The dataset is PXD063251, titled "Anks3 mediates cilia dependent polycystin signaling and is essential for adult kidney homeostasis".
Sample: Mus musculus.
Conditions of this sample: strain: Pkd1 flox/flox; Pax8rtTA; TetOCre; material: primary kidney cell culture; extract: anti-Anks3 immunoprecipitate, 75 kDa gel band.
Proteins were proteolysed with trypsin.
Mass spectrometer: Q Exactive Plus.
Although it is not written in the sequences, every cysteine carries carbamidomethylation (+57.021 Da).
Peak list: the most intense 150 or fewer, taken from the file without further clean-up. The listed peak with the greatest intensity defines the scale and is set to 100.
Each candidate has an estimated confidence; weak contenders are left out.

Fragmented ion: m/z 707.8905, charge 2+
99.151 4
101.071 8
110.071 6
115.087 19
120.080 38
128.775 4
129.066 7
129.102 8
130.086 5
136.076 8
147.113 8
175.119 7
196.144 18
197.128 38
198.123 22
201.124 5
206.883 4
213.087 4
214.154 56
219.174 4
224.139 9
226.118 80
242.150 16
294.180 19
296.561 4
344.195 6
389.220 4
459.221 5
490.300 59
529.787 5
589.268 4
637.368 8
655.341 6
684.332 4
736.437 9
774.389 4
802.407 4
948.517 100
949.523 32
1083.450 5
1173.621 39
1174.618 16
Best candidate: QLPQPDVFPVFK
Estimated confidence: firm, 99%
Precursor mass error: +0.6 ppm
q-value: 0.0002
Organism: Mus musculus
Neutral mass: 1413.766 Da
Termini: one end was not made by the enzyme
Order not shown by the fragments: Q1-L2, P3-Q4, P5-D6, P9-V10
What each peak is: 101.071 (a1) | 120.080 (imm F) | 129.102 (y1-H2O) | 130.086 (y1-NH3) | 147.113 (y1) | 197.128 (int. PV) | 198.123 (int. PQ-CO) | 213.087 (int. PD) | 214.154 (a2) | 224.139 (b2-H2O) | 226.118 (int. PQ) | 242.150 (b2) | 294.180 (y2) | 344.195 (int. VFP) | 459.221 (int. PDVF) | 490.300 (y4) | 529.787 (y9-H2O²⁺) | 637.368 (y5) | 655.341 (int. PDVFPV) | 684.332 (int. PQPDVF) | 736.437 (y6) | 948.517 (y8) | 949.523 (y8 13C) | 1173.621 (y10) | 1174.618 (y10 13C)